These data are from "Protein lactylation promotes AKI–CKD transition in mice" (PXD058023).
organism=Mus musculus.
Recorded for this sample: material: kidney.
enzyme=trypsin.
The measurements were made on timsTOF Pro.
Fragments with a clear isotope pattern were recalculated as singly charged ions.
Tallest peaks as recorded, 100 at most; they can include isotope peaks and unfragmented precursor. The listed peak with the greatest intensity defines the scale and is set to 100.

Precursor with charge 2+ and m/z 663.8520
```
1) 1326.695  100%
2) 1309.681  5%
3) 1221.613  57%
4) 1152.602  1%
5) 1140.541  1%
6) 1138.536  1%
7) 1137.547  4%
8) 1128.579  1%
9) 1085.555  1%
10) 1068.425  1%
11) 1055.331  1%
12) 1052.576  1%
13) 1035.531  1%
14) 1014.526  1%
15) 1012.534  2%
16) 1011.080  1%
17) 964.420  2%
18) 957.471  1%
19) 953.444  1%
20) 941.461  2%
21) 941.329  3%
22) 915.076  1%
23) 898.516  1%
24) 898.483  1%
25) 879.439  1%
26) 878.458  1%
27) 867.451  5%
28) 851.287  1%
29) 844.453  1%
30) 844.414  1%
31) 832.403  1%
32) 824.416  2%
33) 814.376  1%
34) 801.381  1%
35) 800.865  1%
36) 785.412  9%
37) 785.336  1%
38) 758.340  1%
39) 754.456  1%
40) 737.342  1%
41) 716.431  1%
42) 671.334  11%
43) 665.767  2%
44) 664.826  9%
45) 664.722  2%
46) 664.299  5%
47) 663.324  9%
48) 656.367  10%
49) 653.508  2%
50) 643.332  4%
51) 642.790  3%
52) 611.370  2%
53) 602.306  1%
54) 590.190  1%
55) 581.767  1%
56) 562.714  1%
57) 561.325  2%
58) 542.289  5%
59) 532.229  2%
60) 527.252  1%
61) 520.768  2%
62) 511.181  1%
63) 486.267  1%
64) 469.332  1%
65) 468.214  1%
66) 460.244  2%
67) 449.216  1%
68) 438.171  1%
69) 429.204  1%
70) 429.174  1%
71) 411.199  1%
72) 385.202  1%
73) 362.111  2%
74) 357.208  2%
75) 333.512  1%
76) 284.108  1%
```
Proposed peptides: {"K[Lactyl]NNLEPVPSTR": "75%"}
Precursor neutral mass: 1325.689 Da
Labelled peaks: 460.24 [y4]; 656.37 [y6 +PV]; 785.41 [y7 +E]; 898.48 [y8 +L]; 1012.53 [y9 +N]; 429.20 [b3 +K[Lactyl]NN]; 542.29 [b4 +L]; 671.33 [b5 +E]; 867.45 [b7 +PV]; 1152.60 [b10 +PST]; 411.20 [b3-H2O]; 643.33 [a5]; 1326.70 [precursor]